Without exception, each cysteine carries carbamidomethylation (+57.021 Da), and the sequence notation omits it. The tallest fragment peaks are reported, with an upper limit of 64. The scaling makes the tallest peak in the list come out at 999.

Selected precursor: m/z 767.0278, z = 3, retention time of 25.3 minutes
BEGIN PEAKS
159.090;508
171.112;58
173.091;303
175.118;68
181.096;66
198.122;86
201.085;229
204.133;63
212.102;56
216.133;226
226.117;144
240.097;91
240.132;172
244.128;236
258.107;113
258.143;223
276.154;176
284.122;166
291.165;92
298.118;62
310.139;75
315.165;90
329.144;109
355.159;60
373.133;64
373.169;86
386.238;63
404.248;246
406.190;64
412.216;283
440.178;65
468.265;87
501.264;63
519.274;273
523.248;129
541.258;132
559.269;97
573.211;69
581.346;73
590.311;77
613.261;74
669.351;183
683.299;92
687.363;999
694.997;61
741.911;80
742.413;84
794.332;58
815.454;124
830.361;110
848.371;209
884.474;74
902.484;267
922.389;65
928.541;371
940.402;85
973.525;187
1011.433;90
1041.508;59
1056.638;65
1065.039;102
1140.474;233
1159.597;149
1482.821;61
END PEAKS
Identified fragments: y2+ +EK (276.154); y3+ +K (404.248); y4+ +N[Deamidated] (519.274); y5+ +A (590.311); y6+ +P (687.363); y7+ +K (815.454); y8+ +S (902.484); y9+ +A (973.525); y10+ +W (1159.597); b2+ +AE (201.085); b3+ +Q (329.144); b5+ +ED (573.211); b7+ +KF (848.371); b8+ +Y (1011.433); b9+ +E (1140.474); y2-H2O+ (258.143); y3-H2O+ (386.238); y4-H2O+ (501.264); y6-H2O+ (669.351); y8-H2O+ (884.474); b4-H2O+ (440.178); b6-H2O+ (683.299); b7-H2O+ (830.361); a2+ (173.091); int(SK-H2O) (198.122); int(SK) (216.133); int(EQ-H2O) (240.097); int(DK) (244.128); int(EQ) (258.107); int(PAN[Deamidated]) (284.122); int(AN[Deamidated]K) (315.165); int(EDK-H2O) (355.159); int(QED) (373.133); int(EDK) (373.169); int(KPAN[Deamidated]) (412.216); int(PAN[Deamidated]KE) (541.258); W immonium (159.090)
Possible peptides: {"AEQEDKFYEWASKPAN[Deamidated]KEK": "99%"}
Calculated monoisotopic mass: 2298.0804 Da | Error: -8.2 ppm | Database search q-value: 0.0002 | Protein match: Dipeptidyl-peptidase (Fjoh_0416, A5FMW8) | Organism: Flavobacterium johnsoniae

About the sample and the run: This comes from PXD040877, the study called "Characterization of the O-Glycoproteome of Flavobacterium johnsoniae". In terms of species, the sample is from Flavobacterium johnsoniae UW101. Recorded for this sample: strain: UW101; material: soluble fraction; extract: SDS-PAGE gel bands, trypsin digest. Proteins were proteolysed with trypsin. The spectra were recorded on Orbitrap Fusion Lumos.